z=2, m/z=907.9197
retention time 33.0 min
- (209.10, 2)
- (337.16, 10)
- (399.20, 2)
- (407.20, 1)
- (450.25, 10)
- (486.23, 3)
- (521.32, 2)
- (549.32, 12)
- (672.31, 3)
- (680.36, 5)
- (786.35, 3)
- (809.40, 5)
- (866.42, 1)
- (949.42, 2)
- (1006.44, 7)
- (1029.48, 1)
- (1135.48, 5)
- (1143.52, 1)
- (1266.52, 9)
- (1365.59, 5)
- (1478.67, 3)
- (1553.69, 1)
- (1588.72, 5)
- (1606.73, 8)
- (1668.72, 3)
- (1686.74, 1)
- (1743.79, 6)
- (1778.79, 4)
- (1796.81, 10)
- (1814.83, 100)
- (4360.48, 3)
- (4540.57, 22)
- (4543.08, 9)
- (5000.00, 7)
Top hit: AHQLVMEGYNWSHDK, probability 99%
PTMs: none
Molecular formula: C80H115N23O24S
Calculated mass: 1813.8206 Da
Share of listed intensity explained: 79%
Bond coverage: 14 of 14
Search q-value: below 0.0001
Measured neutral mass: 1813.825 Da
Peak assignments: 399.20 y3; 486.23 y4; 672.31 y5; 786.35 y6; 949.42 y7; 1006.44 y8; 1135.48 y9; 1266.52 y10; 1365.59 y11; 1478.67 y12; 1606.73 y13; 1743.79 y14; 209.10 b2; 337.16 b3; 450.25 b4; 549.32 b5; 680.36 b6; 809.40 b7; 866.42 b8; 1029.48 b9; 1143.52 b10; 1553.69 b13; 1668.72 b14; 1588.72 y13-H2O; 521.32 a5; 1814.83 precursor

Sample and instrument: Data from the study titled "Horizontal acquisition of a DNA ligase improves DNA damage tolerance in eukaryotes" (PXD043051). Species of origin: Adineta vaga. Experimental condition: material: whole animal soluble protein extract. The digestion used trypsin. MS instrument: timsTOF Pro.